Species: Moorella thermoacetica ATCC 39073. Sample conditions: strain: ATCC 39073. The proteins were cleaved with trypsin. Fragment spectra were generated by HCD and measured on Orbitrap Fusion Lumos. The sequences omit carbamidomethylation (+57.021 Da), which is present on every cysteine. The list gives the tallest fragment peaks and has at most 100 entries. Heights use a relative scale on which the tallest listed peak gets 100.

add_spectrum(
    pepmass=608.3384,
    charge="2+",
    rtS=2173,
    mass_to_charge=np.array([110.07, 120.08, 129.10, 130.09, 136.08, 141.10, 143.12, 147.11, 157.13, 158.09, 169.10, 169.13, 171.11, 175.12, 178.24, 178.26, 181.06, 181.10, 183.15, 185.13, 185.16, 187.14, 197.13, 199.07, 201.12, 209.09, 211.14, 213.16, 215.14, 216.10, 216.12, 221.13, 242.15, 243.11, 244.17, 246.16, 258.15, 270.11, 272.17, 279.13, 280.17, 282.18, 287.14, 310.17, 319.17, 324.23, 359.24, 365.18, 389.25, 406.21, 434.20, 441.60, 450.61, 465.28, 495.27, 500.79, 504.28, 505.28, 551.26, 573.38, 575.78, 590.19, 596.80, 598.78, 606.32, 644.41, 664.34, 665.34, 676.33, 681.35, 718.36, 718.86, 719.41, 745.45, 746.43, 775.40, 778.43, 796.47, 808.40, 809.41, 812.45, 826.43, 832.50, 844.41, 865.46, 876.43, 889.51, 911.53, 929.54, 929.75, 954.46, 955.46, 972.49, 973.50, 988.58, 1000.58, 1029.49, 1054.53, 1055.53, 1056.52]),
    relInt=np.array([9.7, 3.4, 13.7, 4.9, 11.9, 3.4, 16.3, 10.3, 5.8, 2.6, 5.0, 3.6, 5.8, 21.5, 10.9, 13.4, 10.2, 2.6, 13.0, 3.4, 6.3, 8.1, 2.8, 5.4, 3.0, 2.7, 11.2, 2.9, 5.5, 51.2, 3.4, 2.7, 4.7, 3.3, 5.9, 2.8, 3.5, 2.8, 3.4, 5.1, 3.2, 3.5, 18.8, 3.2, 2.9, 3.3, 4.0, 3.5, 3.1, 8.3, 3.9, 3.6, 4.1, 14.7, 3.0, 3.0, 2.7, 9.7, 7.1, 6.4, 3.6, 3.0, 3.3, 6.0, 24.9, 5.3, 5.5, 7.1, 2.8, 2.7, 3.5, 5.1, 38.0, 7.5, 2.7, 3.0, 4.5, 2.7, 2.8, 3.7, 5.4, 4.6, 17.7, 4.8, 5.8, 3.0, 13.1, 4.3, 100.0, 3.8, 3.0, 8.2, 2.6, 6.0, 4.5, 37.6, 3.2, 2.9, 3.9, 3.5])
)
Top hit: SQAPILTVSGSR, 99%
Mods: none
Chemical formula: C51H90N16O18
Matched intensity: 53%
Bonds covered: 9 of 11
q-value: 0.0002
Neutral mass: 1214.662 Da
Peak annotations: 929.54 [y9], 216.10 [b2], 719.41 [y7], 1000.58 [y10], 606.32 [y6], 175.12 [y1], 287.14 [b3], 832.50 [y8], 465.28 [y9++], 183.15 [int. PI-CO], 211.14 [int. PI], 505.28 [y5], 406.21 [y4], 187.14 [int. LT-CO], 215.14 [int. LT], 199.07 [b2-NH3], 169.10 [int. AP], 911.53 [y9-H2O], 282.18 [int. API], 141.10 [int. AP-CO], 324.23 [int. PIL], 500.79 [y10++], 201.12 [int. TV], 319.17 [y3], 270.11 [b3-NH3], 197.13 [int. LT-H2O], 158.09 [y1-NH3]